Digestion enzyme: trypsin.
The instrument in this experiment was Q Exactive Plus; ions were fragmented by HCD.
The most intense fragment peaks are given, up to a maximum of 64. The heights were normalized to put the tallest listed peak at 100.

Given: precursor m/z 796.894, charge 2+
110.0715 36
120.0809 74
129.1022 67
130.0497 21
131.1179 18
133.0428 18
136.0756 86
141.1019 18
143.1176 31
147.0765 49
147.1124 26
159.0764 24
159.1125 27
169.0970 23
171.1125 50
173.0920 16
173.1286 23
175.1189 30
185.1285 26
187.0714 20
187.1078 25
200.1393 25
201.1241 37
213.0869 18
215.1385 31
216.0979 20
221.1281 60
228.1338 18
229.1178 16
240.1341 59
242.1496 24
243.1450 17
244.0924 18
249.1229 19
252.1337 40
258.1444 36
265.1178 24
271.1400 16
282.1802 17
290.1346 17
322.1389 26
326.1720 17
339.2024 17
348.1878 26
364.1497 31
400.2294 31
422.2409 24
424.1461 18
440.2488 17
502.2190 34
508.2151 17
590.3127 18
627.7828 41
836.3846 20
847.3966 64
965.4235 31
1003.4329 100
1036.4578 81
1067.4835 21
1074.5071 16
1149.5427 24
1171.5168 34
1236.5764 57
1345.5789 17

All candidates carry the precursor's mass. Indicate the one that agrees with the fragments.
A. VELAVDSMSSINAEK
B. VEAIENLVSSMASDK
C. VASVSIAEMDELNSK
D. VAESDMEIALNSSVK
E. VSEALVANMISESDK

The peptide is VASVSIAEMDELNSK (C).

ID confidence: near certain, 99%
Peak assignments: y1-H2O at 129.1022, a2 at 143.1176, y1 at 147.1124, b2 at 171.1125, b3-H2O at 240.1341, b3 at 258.1444, b4-H2O at 339.2024, y3 at 348.1878, y5 at 590.3127, y7 at 836.3846, y8 at 965.4235, y9 at 1036.4578, y10 at 1149.5427, y11 at 1236.5764